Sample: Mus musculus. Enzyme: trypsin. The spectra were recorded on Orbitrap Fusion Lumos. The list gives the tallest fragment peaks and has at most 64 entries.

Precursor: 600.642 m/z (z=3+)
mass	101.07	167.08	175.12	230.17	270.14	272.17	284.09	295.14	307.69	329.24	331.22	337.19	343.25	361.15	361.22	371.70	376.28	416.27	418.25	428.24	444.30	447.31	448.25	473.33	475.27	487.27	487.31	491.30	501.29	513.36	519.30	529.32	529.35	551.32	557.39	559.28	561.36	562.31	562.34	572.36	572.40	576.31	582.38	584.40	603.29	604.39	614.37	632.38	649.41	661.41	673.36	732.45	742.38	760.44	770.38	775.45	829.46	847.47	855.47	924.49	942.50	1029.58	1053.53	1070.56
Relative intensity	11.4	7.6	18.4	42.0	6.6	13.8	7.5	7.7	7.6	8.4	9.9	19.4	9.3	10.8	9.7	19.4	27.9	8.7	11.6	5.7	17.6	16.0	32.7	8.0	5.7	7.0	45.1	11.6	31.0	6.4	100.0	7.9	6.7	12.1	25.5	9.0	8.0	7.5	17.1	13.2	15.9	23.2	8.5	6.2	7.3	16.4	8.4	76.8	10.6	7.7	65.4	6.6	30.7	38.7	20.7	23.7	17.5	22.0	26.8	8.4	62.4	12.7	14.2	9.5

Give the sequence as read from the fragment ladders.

A precursor at m/z 600.642 with charge 3+ means a neutral mass of 1798.904 Da.

y series, C-terminal end first, starting from the mass of water plus a proton (19.018):
y1 175.12: +156.10 = R
y3 361.22: +186.10 = a gap, perhaps S + V
y4 448.25: +87.03 = S
y5 576.31: +128.06 = Q
y6 673.36: +97.05 = P
The whole peptide (MH+) lies 1126.55 above the last y ion, matching a stretch that the mass alone does not identify

Start at 1.007 (a proton) and follow the b series from the N-terminus:
b1 331.22: +330.21 = T with the terminal +229.16
b2 418.25: +87.03 = S
b3 519.30: +101.05 = T
b4 632.38: +113.08 = L/I
b5 760.44: +128.06 = Q
b6 847.47: +87.03 = S

Between the cleavages of b 847.47 and y 673.36, by the precursor mass: 280.09 = a stretch that the mass alone does not identify

From these steps alone: (tmt)-TSTLQS[gap 280.09]PQS[gap 186.10]R. L = Leu or Ile.

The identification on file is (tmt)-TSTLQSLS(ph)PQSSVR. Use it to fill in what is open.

LS(ph) accounts for the 280.09 gap (calc. 280.082).
SV accounts for the 186.10 gap (calc. 186.100).
The peptide's calculated mass is 1798.903 Da.

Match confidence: 99%
Fragment annotation: y1+ (175.12), y3+ (361.22), y4+ (448.25), y5+ (576.31), y6+ (673.36), y6++ (337.19), b1+ (331.22), b2+ (418.25), b3+ (519.30), b4+ (632.38), b5+ (760.44), b6+ (847.47), y5-NH3+ (559.28), y7-H3PO4+ (742.38), y7-H3PO4++ (371.70), y8-H3PO4+ (855.47), y8-H3PO4++ (428.24), y9-H3PO4+ (942.50), y10-H3PO4+ (1070.56), b3-H2O+ (501.29), b4-H2O+ (614.37), b6-H2O+ (829.46), b8-H3PO4+ (1029.58), a3+ (491.30), a4+ (604.39), a5+ (732.45), Q immonium (101.07), intact tag (230.17)